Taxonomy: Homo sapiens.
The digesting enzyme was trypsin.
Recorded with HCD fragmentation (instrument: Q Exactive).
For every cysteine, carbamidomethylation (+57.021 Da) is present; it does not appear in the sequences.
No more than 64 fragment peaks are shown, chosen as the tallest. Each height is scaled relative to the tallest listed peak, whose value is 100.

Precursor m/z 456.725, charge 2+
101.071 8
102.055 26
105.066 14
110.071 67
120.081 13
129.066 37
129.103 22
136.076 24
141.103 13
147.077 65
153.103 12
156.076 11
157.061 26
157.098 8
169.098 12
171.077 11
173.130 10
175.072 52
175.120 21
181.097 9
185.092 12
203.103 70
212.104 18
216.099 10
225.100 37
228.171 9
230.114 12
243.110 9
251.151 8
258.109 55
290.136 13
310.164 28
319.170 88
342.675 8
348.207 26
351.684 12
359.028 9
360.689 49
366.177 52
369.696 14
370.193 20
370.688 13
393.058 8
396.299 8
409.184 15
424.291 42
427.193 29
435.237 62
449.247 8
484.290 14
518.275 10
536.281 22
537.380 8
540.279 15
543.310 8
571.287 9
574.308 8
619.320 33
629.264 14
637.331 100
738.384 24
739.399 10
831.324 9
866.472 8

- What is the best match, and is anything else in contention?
  SSTPLHSPS (confidence 99%)

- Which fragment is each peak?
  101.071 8 none
102.055 26 none
105.066 14 none
110.071 67 imm(H)
120.081 13 none
129.066 37 none
129.103 22 none
136.076 24 none
141.103 13 none
147.077 65 a2+
153.103 12 none
156.076 11 none
157.061 26 b2-H2O+
157.098 8 none
169.098 12 none
171.077 11 none
173.130 10 none
175.072 52 b2+
175.120 21 none
181.097 9 none
185.092 12 y2-H2O+
203.103 70 y2+
212.104 18 none
216.099 10 none
225.100 37 internal HS
228.171 9 none
230.114 12 none
243.110 9 none
251.151 8 internal LH
258.109 55 b3-H2O+
290.136 13 y3+
310.164 28 y6-H2O++
319.170 88 y6++
342.675 8 none
348.207 26 internal PLH
351.684 12 none
359.028 9 none
360.689 49 y7-H2O++
366.177 52 none
369.696 14 y7++
370.193 20 none
370.688 13 none
393.058 8 none
396.299 8 none
409.184 15 y4-H2O+
424.291 42 none
427.193 29 y4+
435.237 62 internal PLHS
449.247 8 none
484.290 14 none
518.275 10 none
536.281 22 none
537.380 8 none
540.279 15 y5+
543.310 8 none
571.287 9 none
574.308 8 none
619.320 33 y6-H2O+
629.264 14 none
637.331 100 y6+
738.384 24 y7+
739.399 10 none
831.324 9 none
866.472 8 none

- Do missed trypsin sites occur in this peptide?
  No, none.